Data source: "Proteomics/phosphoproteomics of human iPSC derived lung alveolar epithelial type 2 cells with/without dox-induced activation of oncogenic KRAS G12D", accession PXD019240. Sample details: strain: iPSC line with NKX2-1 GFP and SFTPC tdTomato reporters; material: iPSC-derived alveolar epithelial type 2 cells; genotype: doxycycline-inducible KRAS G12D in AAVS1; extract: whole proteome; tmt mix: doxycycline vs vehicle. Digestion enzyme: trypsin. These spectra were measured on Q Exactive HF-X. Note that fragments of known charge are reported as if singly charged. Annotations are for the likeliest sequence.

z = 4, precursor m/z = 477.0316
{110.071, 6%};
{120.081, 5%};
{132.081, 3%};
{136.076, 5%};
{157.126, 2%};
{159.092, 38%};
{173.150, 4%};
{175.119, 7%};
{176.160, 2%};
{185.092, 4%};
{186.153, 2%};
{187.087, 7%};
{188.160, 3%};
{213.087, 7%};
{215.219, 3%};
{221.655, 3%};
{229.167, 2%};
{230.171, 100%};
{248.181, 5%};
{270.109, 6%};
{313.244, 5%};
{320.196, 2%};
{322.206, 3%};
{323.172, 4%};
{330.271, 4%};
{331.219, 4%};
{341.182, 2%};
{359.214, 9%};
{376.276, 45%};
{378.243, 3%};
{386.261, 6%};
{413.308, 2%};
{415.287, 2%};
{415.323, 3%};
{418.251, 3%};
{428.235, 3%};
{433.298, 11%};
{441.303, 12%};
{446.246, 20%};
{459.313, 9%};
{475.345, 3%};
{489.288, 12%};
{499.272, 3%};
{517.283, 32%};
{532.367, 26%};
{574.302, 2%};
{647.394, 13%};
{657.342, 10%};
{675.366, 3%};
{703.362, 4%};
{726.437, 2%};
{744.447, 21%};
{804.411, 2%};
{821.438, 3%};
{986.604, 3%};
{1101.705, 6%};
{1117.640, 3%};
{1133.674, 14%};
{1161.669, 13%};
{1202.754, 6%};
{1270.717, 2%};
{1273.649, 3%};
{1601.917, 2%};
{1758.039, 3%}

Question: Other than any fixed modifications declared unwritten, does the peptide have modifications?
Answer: Yes, list a TMT 6/10/11-plex tag on the N-terminus, a TMT 6/10/11-plex tag on K6 and a TMT 6/10/11-plex tag on K11.

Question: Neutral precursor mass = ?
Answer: 1904.097 Da. Working: subtract the proton mass 1.00728 from the m/z, then multiply by 4.

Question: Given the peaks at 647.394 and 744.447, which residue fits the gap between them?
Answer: gap=97.053; residue=proline (P); residue mass=97.053

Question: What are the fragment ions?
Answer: 376.276 (y1); 475.345 (y2); 532.367 (y3); 647.394 (y4); 744.447 (y5); 1101.705 (y6); 1202.754 (y7); 359.214 (b1); 446.246 (b2); 517.283 (b3); 703.362 (b4); 804.411 (b5); 1161.669 (b6); 726.437 (y5-H2O); 428.235 (b2-H2O); 499.272 (b3-H2O); 331.219 (a1); 418.251 (a2); 489.288 (a3); 675.366 (a4); 1133.674 (a6); 185.092 (internal PD-CO); 213.087 (internal PD); 270.109 (internal PDG); 441.303 (internal TK(tmt)-H2O); 459.313 (internal TK(tmt)); 159.092 (immonium W); 230.171 (whole tag)

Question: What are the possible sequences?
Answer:
* (tmt)-ESAWTK(tmt)PDGVK(tmt) 99%

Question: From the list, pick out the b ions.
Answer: b1, b2, b3, b4, b5 and b6.